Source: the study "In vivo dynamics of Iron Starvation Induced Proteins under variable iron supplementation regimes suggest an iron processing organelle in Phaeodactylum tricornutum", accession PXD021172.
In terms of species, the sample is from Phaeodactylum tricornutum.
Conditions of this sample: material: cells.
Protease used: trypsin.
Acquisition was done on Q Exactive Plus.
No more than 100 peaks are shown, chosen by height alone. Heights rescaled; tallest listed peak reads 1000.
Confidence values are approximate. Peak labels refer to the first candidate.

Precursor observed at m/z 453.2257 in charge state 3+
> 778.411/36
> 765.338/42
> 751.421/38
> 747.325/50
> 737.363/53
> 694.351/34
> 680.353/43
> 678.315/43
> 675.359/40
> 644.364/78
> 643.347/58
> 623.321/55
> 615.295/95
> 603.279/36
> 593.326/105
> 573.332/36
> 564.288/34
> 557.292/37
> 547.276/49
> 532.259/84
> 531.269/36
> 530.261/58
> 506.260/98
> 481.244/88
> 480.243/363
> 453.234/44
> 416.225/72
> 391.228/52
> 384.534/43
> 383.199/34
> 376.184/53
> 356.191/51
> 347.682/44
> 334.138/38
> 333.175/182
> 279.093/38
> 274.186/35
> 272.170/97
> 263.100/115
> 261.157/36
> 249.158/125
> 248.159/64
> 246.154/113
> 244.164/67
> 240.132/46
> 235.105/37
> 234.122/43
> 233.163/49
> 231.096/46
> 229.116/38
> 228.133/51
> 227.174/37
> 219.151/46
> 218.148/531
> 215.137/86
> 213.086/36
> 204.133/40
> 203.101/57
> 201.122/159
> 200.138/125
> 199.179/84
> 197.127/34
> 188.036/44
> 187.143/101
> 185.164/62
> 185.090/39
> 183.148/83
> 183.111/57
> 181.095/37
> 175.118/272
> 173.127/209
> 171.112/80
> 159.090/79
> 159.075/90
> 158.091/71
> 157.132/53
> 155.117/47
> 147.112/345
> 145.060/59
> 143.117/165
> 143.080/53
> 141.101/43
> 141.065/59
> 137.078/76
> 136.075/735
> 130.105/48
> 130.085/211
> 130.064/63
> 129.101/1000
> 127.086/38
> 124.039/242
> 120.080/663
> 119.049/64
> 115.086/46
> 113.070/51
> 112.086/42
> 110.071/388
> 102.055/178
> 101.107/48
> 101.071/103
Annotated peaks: y1 +K (147.112), y2 +A (218.148), y3 +D (333.175), y4 +F (480.243), y5 +L (593.326), y6 +S (680.353), b3 +KVY (391.228), b4 +D (506.260), b7 +N(deam)GS (765.338), y1-H2O (129.101), y1-NH3 (130.085), y2-H2O (200.138), y2-NH3 (201.122), b5-H2O (603.279), b7-H2O (747.325), a1 (101.107), int(FDA) (334.138), int(LFD) (376.184), imm F (120.080), imm Y (136.075), y1-H2O M+1 (130.105), imm Y M+1 (137.078), y2 M+1 (219.151), y4 M+1 (481.244)
Interpretation: KVYDN(deam)GSLFDAK (confidence 0.95)
Modifications: deamidation on N5; Molecular formula: C61H92N14O21; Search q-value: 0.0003; Source protein: Large ribosomal subunit protein uL10-like insertion domain-containing protein (PTTT1_LOCUS16988, A0A8J9X1H6); Protein positions: 191-202; Species: Phaeodactylum tricornutum; Precursor neutral mass: 1356.655 Da